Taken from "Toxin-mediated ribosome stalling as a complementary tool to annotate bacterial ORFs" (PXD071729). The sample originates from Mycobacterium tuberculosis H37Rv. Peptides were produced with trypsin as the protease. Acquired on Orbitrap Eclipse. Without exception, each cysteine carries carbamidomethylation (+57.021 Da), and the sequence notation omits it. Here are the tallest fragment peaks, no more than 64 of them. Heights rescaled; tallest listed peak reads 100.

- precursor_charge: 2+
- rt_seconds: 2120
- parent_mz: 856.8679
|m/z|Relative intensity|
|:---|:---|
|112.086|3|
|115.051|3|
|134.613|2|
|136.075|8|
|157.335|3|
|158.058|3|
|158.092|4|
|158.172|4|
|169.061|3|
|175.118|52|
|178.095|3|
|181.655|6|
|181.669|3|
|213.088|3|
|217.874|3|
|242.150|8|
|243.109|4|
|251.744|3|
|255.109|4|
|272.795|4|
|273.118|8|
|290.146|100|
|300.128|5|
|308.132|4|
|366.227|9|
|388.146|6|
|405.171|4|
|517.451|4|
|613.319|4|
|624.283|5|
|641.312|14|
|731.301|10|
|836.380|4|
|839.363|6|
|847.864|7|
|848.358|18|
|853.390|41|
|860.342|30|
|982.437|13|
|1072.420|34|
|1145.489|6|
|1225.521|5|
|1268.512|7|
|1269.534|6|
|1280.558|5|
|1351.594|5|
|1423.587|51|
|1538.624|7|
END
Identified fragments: [(175.12, "y1 +R"), (290.15, "y2 +D"), (405.17, "y3 +D"), (731.30, "y5 +YY"), (860.34, "y6 +E"), (1072.42, "y8 +PD"), (115.05, "b2 +GG"), (243.11, "b3 +Q"), (300.13, "b4 +G"), (641.31, "b7 +QGR"), (853.39, "b9 +PD"), (982.44, "b10 +E"), (1145.49, "b11 +Y"), (1423.59, "b13 +YD"), (1538.62, "b14 +D"), (158.09, "y1-17"), (273.12, "y2-17"), (388.15, "y3-17"), (1268.51, "y10-17"), (624.28, "b7-17"), (613.32, "a7"), (847.86, "precursor-18^2+"), (848.36, "precursor-17^2+"), (213.09, "int. PD"), (112.09, "immonium R-17"), (136.08, "immonium Y")]
First choice: GGQGQGRPDEYYDDR
Chance of being right: 99%
Modified residues: none
Formula: C70H101N23O28
Calculated mass: 1711.7186 Da
Bond coverage: 10 of 14
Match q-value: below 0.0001
From protein: FHA domain-containing protein FhaA (fhaA, P71590)
Protein positions: 164-178
Observed mass: 1711.721 Da
Stretches of unproven order: Q5-R7, P8-D9